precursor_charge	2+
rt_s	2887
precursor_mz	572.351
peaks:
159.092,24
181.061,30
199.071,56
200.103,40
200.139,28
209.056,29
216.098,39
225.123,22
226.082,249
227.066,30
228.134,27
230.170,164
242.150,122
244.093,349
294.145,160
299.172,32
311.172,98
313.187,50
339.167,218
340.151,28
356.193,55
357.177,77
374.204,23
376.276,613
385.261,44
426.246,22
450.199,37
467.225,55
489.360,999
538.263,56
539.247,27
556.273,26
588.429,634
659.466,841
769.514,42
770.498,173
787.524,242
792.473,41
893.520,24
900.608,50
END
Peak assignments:
y1 +K(+229.16) 376.28
y2 +L 489.36
y3 +V 588.43
y4 +A 659.47
y5 +Q 787.52
y6 +L 900.61
b2 +EN 244.09
b3 +L 357.18
b5 +QA 556.27
y5-NH3 770.50
b2-H2O 226.08
b2-NH3 227.07
b3-H2O 339.17
b3-NH3 340.15
b4-H2O 467.23
b5-H2O 538.26
b5-NH3 539.25
a2 216.10
internal-QA 200.10
internal-NL-CO 200.14
internal-NL 228.13
internal-LQ 242.15
internal-QAV 299.17
internal-LQA 313.19
internal-NLQ 356.19
cleaved tag 230.17
Best match: ENLQAVLK(+229.16), probability 99%
Modified residues: a TMT 6/10/11-plex tag on K8
Calculated monoisotopic mass: 1142.6862 Da
Share of listed intensity explained: 89%
Backbone bonds with an ion: 6 of 7
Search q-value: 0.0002
Neutral mass: 1142.687 Da
Order not shown by the fragments: E1-N2

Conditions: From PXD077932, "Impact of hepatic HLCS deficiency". Sample organism: Mus musculus. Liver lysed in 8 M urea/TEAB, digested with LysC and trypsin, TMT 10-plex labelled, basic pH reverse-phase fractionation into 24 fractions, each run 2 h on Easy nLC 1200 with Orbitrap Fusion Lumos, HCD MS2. Experimental condition: run type: fraction series; material: liver; genotype: Hlcs floxed; time: 24 h fasted; tmt mix: eGFP-injected control and iCre-injected Hlcs liver knockout; fraction: 19. Enzyme used for proteolysis: trypsin. Fragment spectra were generated by HCD and measured on Orbitrap Fusion Lumos.